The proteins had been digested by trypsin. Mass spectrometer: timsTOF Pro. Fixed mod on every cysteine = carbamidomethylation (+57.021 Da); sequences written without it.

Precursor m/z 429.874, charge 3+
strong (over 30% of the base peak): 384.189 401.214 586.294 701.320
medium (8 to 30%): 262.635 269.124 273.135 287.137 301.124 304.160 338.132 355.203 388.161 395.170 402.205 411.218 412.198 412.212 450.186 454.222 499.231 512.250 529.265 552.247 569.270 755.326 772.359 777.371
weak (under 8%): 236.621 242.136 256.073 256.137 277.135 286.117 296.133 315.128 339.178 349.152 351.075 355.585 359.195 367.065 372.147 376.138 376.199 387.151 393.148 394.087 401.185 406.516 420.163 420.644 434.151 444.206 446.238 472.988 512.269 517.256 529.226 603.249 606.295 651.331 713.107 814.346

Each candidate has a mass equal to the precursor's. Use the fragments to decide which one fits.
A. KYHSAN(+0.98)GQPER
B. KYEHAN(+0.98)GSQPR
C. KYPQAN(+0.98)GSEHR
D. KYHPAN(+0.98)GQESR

Final answer: A, KYHSAN(+0.98)GQPER. Ion types: b and y; matched: 7 for A, 1 for B, 0 for C and 0 for D.

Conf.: 0.98
Assigned peaks:
256.137 → y4-H2O^2
287.137 → y2-NH3
296.133 → internal HSA
304.160 → y2
384.189 → y3-NH3
388.161 → internal YHS
401.214 → y3
411.218 → b3-H2O
412.198 → b3-NH3
444.206 → b8^2
499.231 → b4-NH3
512.250 → y4-NH3
529.265 → y4
569.270 → y5-NH3
586.294 → y5
701.320 → y6
755.326 → y7-NH3
772.359 → y7